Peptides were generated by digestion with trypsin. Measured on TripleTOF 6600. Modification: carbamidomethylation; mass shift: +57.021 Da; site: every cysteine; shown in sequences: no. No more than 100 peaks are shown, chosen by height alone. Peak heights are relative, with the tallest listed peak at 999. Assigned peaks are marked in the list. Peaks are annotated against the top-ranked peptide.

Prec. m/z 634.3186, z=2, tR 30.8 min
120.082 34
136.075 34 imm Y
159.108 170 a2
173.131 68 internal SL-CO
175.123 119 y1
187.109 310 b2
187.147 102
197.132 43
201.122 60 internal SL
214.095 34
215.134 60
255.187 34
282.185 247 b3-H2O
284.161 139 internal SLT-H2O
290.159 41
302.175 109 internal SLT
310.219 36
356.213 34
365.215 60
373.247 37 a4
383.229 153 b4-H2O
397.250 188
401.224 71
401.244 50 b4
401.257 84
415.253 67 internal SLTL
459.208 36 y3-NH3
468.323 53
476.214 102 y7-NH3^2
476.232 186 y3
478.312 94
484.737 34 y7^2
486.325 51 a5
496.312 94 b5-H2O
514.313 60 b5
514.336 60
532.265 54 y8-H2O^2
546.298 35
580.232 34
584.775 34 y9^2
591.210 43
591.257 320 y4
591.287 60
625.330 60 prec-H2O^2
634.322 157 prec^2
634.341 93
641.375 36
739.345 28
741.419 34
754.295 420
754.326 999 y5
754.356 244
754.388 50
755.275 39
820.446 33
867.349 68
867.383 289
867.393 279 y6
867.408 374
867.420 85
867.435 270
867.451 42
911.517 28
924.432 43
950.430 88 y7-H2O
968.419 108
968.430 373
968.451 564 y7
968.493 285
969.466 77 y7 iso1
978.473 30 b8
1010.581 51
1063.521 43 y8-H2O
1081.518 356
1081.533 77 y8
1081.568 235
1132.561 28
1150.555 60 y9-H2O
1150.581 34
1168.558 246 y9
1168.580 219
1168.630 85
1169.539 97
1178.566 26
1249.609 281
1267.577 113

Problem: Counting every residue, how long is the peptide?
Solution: A total of 10 residues.

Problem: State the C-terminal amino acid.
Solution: R = arginine.

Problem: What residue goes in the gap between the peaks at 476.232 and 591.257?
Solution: The peaks are 115.025 apart, matching aspartate (D) with residue mass 115.027.

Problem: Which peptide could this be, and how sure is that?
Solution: VSLTLYDWDR
Reliability: firm

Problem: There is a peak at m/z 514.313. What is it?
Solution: The annotation at m/z 514.313 is b5, which stands for the first 5 residues (VSLTL), charge 1+.

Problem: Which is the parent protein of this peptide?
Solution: C2 domain-containing protein (T265_03596, A0A074ZR69), residues 438 to 447.

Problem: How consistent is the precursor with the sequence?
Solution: By calculation the m/z is 634.3195, which means an error of -1.4 ppm.

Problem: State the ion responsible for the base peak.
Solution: You are looking at y5 at m/z 754.326, which corresponds to the last 5 residues (YDWDR), charge 1+.